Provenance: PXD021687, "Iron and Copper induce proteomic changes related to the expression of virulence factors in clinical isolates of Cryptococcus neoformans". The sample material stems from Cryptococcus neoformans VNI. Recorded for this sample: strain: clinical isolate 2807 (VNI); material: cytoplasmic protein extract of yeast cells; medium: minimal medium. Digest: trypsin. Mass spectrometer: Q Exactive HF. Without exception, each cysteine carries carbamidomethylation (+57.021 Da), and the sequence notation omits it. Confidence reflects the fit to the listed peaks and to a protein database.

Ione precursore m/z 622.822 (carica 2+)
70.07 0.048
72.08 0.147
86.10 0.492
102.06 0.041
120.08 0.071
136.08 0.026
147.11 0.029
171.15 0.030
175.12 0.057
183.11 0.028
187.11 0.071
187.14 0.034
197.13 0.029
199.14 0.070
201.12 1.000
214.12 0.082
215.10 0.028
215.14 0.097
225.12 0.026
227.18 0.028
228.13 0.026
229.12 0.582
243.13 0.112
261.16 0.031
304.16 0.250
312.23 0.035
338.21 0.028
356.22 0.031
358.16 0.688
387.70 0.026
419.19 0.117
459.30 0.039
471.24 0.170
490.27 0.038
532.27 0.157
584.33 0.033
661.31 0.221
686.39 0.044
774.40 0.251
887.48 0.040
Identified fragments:
* 175.12 = y1 +R
* 304.16 = y2 +E
* 419.19 = y3 +D
* 532.27 = y4 +L
* 661.31 = y5 +E
* 774.40 = y6 +L
* 387.70 = y6^2
* 887.48 = y7 +I
* 229.12 = b2 +DI
* 358.16 = b3 +E
* 471.24 = b4 +I
* 584.33 = b5 +L
* 201.12 = a2
* 215.14 = IE-28 internal
* 225.12 = IE-18 internal
* 227.18 = IL internal
* 243.13 = IE internal
* 338.21 = IEI-18 internal
* 356.22 = IEI internal
* 86.10 = imm(L/I)
* 102.06 = imm(E)
Leading candidate: DIEILELDER (99%)
Modified residues: none | Bond coverage: 8 of 9 | Species: Cryptococcus neoformans | Neutral mass: 1243.629 Da